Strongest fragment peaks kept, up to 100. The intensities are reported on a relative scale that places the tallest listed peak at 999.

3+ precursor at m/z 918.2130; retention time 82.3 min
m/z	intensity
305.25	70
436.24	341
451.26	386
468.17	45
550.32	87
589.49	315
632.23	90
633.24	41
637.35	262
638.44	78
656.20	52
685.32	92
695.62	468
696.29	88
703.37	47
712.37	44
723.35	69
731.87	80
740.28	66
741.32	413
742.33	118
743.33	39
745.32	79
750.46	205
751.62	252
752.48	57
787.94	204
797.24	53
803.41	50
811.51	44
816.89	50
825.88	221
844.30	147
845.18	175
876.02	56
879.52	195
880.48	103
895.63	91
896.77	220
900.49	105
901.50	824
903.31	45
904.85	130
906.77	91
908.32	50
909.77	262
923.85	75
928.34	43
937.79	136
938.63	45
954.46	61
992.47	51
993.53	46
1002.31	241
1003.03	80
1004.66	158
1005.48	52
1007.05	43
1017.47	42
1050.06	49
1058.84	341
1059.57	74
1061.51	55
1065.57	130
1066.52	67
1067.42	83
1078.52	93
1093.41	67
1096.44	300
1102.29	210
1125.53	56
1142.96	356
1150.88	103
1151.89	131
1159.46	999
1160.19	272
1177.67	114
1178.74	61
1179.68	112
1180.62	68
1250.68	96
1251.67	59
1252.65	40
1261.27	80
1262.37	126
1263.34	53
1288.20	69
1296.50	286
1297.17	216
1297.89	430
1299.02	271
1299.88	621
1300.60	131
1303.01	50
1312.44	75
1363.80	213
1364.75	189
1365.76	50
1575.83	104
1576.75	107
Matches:
* [+304.2071]-MPVIK[+304.2071]PDIANWELSVK[+304.2071] [99%]
Chemical formula: C109[13C]21H213N23[15N]6O32S
Precursor error: -0.3 ppm
From protein: Propionyl-CoA carboxylase alpha chain, mitochondrial (PCCA, P05165)
Location: 549-564
Species: Homo sapiens
Measured neutral mass: 2751.617 Da
Marked peaks: 436.24 b1; 451.26 y1; 550.32 y2; 589.49 b5^2; 632.23 b3; 633.24 b3 isotope; 637.35 y3; 638.44 y3 isotope; 695.62 b7^2; 745.32 b4; 750.46 y4; 787.94 b9^2; 879.52 y5; 880.48 y5 isotope; 937.79 b11^2; 1002.31 b12^2; 1004.66 y12^2; 1058.84 b13^2; 1065.57 y6; 1066.52 y6 isotope; 1151.89 b15^2; 1159.46 y15^2; 1177.67 b5; 1178.74 b5 isotope; 1179.68 y7; 1180.62 y7 isotope; 1250.68 y8; 1251.67 y8 isotope; 1363.80 y9; 1364.75 y9 isotope; 1575.83 y11; 1576.75 y11 isotope

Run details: Sample organism: Homo sapiens. Experimental condition: strain: neuroblastoma cell line expressing inducible ALK-BirA*; material: cells; extract: streptavidin pull-down of biotinylated proteins. The digestion used trypsin. Acquisition: CID on Orbitrap Fusion Lumos. Fragment masses are of low resolution, good to about 0.5 m/z.